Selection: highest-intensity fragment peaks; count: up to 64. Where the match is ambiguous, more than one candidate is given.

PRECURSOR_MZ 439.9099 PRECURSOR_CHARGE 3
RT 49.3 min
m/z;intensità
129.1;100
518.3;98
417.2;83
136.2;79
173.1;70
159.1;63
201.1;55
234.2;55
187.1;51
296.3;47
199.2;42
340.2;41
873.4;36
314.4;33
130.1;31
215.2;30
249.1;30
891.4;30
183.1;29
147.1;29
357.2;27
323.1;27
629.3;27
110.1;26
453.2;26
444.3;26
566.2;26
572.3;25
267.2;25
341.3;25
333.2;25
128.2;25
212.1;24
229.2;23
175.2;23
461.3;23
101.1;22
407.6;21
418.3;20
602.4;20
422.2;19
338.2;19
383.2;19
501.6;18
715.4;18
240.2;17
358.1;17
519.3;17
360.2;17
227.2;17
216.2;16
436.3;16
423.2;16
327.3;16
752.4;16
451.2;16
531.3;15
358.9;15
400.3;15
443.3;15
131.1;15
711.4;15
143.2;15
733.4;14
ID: VTLISASQTGNAR, 0.99
Mods: none; Molecular formula: C54H96N18O20; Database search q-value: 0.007; Order not fixed by the main ion series: V1-T2, S5-A6, S7-Q8, N11-A12
Ions assigned: 518.3 [y(5)], 417.2 [y(4)], 173.1 [a(2)], 201.1 [b(2)], 891.4 [y(9)], 183.1 [b(2)-H2O], 629.3 [y(6)-NH3], 572.3 [b(12)(2+)], 175.2 [y(1)], 418.3 [y(4) M+1], 519.3 [y(5) M+1], 360.2 [y(3)], 451.2 [b(9)(2+)], 733.4 [y(7)]

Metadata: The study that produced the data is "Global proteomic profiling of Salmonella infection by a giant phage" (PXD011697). The sample derives from Salmonella phage SPN3US. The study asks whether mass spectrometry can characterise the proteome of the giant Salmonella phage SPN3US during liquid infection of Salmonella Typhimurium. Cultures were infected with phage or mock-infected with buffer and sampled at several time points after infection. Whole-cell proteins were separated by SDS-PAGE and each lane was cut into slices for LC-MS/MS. Sample details: material: cells; medium: M9CA medium with glucose. Peptides were produced with trypsin as the protease. Acquisition instrument: Orbitrap Fusion Lumos. The fragment scans are low resolution (about ±0.5 m/z).